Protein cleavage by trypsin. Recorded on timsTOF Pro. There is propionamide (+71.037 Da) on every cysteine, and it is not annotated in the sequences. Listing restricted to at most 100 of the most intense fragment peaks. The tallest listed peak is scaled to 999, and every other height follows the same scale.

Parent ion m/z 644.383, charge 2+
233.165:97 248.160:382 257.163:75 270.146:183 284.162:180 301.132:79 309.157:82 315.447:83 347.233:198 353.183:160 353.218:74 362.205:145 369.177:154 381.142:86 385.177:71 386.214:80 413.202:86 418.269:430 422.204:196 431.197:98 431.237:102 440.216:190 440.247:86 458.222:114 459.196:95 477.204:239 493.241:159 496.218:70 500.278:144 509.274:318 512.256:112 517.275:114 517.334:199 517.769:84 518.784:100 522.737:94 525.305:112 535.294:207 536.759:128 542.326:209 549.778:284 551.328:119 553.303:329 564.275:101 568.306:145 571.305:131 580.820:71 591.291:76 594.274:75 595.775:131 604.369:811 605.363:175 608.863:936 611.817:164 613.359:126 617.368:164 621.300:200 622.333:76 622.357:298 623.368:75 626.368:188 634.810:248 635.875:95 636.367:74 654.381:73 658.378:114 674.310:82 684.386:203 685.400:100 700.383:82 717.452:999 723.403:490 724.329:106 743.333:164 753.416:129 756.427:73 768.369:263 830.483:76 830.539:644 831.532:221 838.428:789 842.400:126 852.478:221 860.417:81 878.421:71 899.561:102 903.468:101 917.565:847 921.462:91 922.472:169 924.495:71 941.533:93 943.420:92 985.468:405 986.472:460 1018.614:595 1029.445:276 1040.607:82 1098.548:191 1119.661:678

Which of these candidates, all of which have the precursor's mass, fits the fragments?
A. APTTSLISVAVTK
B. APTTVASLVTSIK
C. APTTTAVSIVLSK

The answer is APTTSLISVAVTK, option A. A count of matched b and y ions gives 17 for A, 7 for B and 7 for C.

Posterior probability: 99%
Fragment annotation: 248.160 y2; 270.146 b3; 347.233 y3; 353.183 b4-H2O; 418.269 y4; 440.216 b5-H2O; 458.222 b5; 517.334 y5; 551.328 y11-H2O 2+; 553.303 b6-H2O; 571.305 b6; 604.369 y6; 608.863 y12 2+; 613.359 internal-PTTSLI; 635.875 precursor-NH3 2+; 684.386 b7; 717.452 y7; 753.416 b8-H2O; 830.539 y8; 852.478 b9-H2O; 899.561 y9-H2O; 917.565 y9; 941.533 b10; 1018.614 y10; 1040.607 b11; 1119.661 y11